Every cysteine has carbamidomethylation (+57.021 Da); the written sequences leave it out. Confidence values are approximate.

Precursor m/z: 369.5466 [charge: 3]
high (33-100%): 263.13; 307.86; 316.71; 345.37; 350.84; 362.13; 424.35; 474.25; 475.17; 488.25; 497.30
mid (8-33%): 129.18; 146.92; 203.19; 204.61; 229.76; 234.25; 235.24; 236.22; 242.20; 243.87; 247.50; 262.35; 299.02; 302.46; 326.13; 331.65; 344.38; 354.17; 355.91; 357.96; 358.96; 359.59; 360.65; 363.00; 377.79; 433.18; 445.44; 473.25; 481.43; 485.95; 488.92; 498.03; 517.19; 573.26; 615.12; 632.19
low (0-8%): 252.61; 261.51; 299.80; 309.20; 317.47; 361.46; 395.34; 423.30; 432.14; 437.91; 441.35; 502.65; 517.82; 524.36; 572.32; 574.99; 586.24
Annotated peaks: 146.92 y1 +K, 234.25 y2 +S, 362.13 y3 +Q, 302.46 y5^2+ +EL, 359.59 y6^2+ +N, 433.18 y7^2+ +F, 497.30 y8^2+ +K, 242.20 b2 +LK, 632.19 b5 +FNE, 316.71 b5^2+, 586.24 y5-18, 363.00 y3 13C
Proposed peptide: LKFNELQSK (prob. 99%)
Chemical formula: C50H83N13O15
Theoretical neutral mass: 1105.6132 Da
Precursor mass error: +4.3 ppm
Explained intensity: 27%
Backbone bonds with an ion: 8 of 8
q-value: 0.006

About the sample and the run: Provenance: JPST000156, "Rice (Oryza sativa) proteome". Sample: Oryza sativa. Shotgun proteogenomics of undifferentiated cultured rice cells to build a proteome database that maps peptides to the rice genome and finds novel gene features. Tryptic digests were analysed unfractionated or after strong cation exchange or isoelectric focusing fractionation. Proteins were proteolysed with trypsin. The peptides were measured on LTQ Orbitrap. Fragments were measured at unit resolution, so match them within 0.5 m/z.